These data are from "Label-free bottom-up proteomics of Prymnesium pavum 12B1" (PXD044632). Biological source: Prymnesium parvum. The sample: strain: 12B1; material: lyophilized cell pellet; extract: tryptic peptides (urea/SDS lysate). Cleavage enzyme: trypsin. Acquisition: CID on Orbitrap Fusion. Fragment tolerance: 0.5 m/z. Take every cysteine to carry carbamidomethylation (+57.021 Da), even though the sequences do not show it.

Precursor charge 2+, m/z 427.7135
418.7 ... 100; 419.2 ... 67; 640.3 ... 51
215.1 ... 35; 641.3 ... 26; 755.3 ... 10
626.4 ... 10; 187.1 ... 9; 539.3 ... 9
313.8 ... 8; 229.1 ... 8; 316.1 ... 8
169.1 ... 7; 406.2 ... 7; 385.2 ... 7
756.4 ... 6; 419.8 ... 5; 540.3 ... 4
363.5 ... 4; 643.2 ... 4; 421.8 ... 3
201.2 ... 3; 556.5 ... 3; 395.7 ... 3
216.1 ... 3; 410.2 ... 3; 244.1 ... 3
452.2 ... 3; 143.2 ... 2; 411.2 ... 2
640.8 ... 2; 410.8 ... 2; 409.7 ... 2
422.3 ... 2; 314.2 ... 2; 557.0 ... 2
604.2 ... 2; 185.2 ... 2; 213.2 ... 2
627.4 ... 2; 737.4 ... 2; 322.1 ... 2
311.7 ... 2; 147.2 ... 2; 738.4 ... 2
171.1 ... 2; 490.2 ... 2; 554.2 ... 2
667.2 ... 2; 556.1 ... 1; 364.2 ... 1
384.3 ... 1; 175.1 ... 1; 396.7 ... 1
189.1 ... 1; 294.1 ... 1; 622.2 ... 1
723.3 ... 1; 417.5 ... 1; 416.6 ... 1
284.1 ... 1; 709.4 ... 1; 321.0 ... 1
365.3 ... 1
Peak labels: a2 (187.1); b2 (215.1); b3 (316.1); b4-18 (385.2); precursor-18^2 (418.7); y4 (452.2); y5 (539.3); y5 iso1 (540.3); y6 (640.3); y7 (755.3); y7 iso1 (756.4)
Likeliest peptide: VDTSSAFK
Estimated confidence: 0.99
PTMs: none
Monoisotopic mass: 853.4181 Da
Error: -6.7 ppm
Cleavages seen: 4 of 7
Protein match: phosphoribosylformylglycinamidine synthase (AB1Y20_008975, A0AB34K323)
Position in protein: 296-303
Organism: Prymnesium parvum
Measured neutral mass: 853.412 Da